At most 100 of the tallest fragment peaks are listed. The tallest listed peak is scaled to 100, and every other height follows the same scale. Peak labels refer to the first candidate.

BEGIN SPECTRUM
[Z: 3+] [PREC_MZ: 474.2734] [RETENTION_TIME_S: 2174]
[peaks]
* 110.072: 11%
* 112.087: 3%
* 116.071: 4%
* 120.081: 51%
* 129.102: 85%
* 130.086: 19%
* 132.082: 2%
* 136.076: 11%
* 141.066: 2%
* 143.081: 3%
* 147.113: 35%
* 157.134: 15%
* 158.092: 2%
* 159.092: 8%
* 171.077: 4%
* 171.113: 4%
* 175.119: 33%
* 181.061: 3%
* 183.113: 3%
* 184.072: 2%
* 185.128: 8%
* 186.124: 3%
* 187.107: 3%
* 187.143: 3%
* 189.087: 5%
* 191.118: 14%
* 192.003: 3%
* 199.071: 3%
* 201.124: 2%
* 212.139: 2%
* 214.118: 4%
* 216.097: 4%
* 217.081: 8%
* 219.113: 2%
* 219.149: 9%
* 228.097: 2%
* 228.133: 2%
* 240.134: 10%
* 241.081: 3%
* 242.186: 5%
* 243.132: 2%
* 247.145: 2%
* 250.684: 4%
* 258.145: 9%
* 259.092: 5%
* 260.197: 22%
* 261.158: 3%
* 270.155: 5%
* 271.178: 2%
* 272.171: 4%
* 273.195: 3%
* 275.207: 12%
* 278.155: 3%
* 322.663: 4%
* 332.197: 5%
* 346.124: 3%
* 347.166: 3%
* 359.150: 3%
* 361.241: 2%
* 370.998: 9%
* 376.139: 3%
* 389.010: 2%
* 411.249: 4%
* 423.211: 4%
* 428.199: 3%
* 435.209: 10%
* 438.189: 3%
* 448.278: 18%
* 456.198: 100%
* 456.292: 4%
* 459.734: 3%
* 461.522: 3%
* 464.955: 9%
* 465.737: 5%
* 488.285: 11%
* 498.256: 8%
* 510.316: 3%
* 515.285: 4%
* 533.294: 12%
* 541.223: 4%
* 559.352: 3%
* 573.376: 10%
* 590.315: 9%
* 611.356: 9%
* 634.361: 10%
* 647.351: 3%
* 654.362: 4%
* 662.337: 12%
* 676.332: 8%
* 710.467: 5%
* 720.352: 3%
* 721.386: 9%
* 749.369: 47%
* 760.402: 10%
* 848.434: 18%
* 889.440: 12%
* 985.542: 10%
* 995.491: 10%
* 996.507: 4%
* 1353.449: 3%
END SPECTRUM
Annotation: 147.11 y1 +K | 275.21 y2 +K | 533.29 y4 +EE | 662.34 y5 +E | 749.37 y6 +S | 848.43 y7 +V | 498.26 y8++ +F | 590.32 y10++ +AL | 654.36 y11++ +K | 242.19 b2 +IK | 573.38 b5 +ALF | 129.10 y1-H2O | 130.09 y1-NH3 | 515.29 y4-H2O | 258.15 y4-H2O++ | 322.66 y5-H2O++ | 332.20 internal-ALF | 346.12 internal-SEE | 120.08 imm. F
Match: IKALFVSEEEKK (prob. 99%)
Precursor mass error: +0.7 ppm
Explained intensity: 38%
Source protein: Complement factor B (CFB, P00751)
Precursor neutral mass: 1419.798 Da
Stretches of unproven order: A3-L4

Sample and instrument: The biological material was derived from Homo sapiens. Acquired with HCD fragmentation.